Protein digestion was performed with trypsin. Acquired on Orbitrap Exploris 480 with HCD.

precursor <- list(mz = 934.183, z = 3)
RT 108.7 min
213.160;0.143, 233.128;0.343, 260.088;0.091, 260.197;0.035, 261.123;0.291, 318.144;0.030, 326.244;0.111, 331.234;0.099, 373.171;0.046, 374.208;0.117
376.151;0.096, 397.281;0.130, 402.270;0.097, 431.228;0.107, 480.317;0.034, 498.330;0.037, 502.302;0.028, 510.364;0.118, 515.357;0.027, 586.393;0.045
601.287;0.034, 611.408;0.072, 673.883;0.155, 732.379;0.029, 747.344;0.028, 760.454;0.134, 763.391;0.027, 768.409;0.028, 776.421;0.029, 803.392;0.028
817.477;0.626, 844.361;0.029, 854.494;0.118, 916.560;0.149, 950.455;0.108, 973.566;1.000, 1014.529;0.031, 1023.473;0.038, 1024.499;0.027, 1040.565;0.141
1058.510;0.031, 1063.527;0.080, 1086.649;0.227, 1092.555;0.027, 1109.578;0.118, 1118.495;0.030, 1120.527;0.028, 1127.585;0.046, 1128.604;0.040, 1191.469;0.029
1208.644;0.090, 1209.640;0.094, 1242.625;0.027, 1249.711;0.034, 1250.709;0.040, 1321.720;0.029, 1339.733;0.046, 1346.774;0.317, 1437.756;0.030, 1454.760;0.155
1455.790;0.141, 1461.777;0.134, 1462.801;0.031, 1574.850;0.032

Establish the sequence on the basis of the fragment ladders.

With a charge of 3+, the precursor at m/z 934.183 amounts to 2799.527 Da as a neutral molecule.

Beginning at water plus a proton (19.018), read the y ions from the C-terminus:
y2 260.197: +241.179 = a gap that may be K + L/I (this step gives no order)
y3 331.234: +71.037 = A
y4 402.270: +71.036 = A
y5 515.357: +113.087 = L/I
y6 586.393: +71.036 = A
y8 760.454: +174.061 = a gap that may be A + C, or S + S (this step gives no order)
y9 817.477: +57.023 = G
y10 916.560: +99.083 = V
y11 973.566: +57.006 = G
y12 1086.649: +113.083 = L/I
y13 1249.711: +163.062 = Y
y14 1346.774: +97.063 = P
Last y -> MH+ (whole peptide): 1453.76 = unidentified residues

b ions in order from the N-terminus, measured from a proton (1.007):
b2 213.160: +212.153 = a gap that may be L/I + V (this step gives no order)
b3 326.244: +113.084 = L/I
b4 397.281: +71.037 = A
b5 510.364: +113.083 = L/I
b6 611.408: +101.044 = T
b8 854.494: +243.086 = a gap that may be D + Q, or E + N, or G + W (this step gives no order)
b? 1040.565: +186.071 = a gap that may be W, or A + D, or E + G (this step gives no order)
b? 1127.585: +87.020 = S
b? 1339.733: +212.148 = a gap that may be L/I + V (this step gives no order)
b? 1454.760: +115.027 = D

Partial sequence: {212.153}LALT{243.086}{186.071}S{212.148}DPYLGVG{174.061}ALAA{241.179}. Leu and Ile weigh the same, so both are written L.

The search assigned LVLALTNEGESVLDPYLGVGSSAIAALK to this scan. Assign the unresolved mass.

Gap 212.153 -> LV (212.152)
Gap 243.086 -> NE (243.086)
Gap 186.071 -> GE (186.064)
Gap 212.148 -> VL (212.152)
Gap 174.061 -> SS (174.064)
Gap 241.179 -> LK (241.179)
Whole peptide: calculated 2799.527 Da, measured 2799.527.

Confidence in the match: high
Interpreted peaks: 213.16 b2, 233.13 internal-PY-28, 260.20 y2, 261.12 internal-PY, 326.24 b3, 331.23 y3, 373.17 internal-GESV, 374.21 internal-PYL, 376.15 internal-DPY, 397.28 b4, 402.27 y4, 431.23 internal-PYLG, 498.33 y5-17, 510.36 b5, 515.36 y5, 586.39 y6, 611.41 b6, 673.88 y14^2, 760.45 y8, 817.48 y9, 854.49 b8, 916.56 y10, 973.57 y11, 1040.57 b10, 1086.65 y12, 1109.58 b11-18, 1127.59 b11, 1208.64 b12-18, 1209.64 b12-17, 1249.71 y13, 1250.71 y13 isotope, 1321.72 b13-18, 1339.73 b13, 1346.77 y14, 1437.76 b14-17, 1454.76 b14, 1461.78 y15, 1574.85 y16